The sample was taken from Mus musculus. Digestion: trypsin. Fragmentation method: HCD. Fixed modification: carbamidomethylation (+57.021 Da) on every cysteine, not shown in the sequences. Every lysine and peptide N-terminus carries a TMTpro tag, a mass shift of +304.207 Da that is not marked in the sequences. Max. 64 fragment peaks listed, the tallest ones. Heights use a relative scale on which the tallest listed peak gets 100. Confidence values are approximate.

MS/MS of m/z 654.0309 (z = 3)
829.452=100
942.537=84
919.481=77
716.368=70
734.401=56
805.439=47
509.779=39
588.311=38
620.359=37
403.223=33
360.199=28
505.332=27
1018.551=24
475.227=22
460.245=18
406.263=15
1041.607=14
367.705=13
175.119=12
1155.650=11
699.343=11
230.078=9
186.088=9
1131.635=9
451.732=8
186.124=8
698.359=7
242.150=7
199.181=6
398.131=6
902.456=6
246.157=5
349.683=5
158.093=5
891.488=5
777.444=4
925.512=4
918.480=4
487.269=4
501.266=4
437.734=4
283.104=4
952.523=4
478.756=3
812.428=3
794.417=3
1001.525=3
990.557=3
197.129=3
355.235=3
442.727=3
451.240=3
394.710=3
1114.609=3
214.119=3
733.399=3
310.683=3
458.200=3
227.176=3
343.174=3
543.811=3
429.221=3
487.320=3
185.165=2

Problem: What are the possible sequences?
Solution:
1. TVDNANVLLQIDNAR (prob. 0.99)

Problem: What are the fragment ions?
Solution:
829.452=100 [y7]
942.537=84 [y8]
919.481=77 [b6]
716.368=70 [y6]
734.401=56 [b4]
805.439=47 [b5]
509.779=39 [?]
588.311=38 [y5]
620.359=37 [b3]
403.223=33 [?]
360.199=28 [y3]
505.332=27 [b2]
1018.551=24 [b7]
475.227=22 [y4]
460.245=18 [?]
406.263=15 [b1]
1041.607=14 [y9]
367.705=13 [?]
175.119=12 [y1]
1155.650=11 [y10]
699.343=11 [y6-NH3]
230.078=9 [internal DN]
186.088=9 [internal NA]
1131.635=9 [b8]
451.732=8 [?]
186.124=8 [internal NV-CO]
698.359=7 [y6-H2O]
242.150=7 [internal LQ]
199.181=6 [internal LL-CO]
398.131=6 [?]
902.456=6 [b6-NH3]
246.157=5 [y2]
349.683=5 [y6-H2O 2+]
158.093=5 [y1-NH3]
891.488=5 [a6]
777.444=4 [a5]
925.512=4 [y8-NH3]
918.480=4 [?]
487.269=4 [?]
501.266=4 [?]
437.734=4 [?]
283.104=4 [?]
952.523=4 [?]
478.756=3 [?]
812.428=3 [y7-NH3]
794.417=3 [?]
1001.525=3 [b7-NH3]
990.557=3 [a7]
197.129=3 [?]
355.235=3 [internal LLQ]
442.727=3 [?]
451.240=3 [?]
394.710=3 [?]
1114.609=3 [b8-NH3]
214.119=3 [internal NV]
733.399=3 [?]
310.683=3 [?]
458.200=3 [y4-NH3]
227.176=3 [internal LL]
343.174=3 [y3-NH3]
543.811=3 [?]
429.221=3 [?]
487.320=3 [b2-H2O]
185.165=2 [?]

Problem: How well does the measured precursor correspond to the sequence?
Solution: Calculated m/z: 654.0309; error: -0.1 ppm.

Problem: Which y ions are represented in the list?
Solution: y1, y2, y3, y4, y5, y6, y7, y8, y9 and y10.

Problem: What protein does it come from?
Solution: Keratin, type I cytoskeletal 14 (Krt14, Q61781), residues 186 to 200; it is shared, with other genes numbering 1.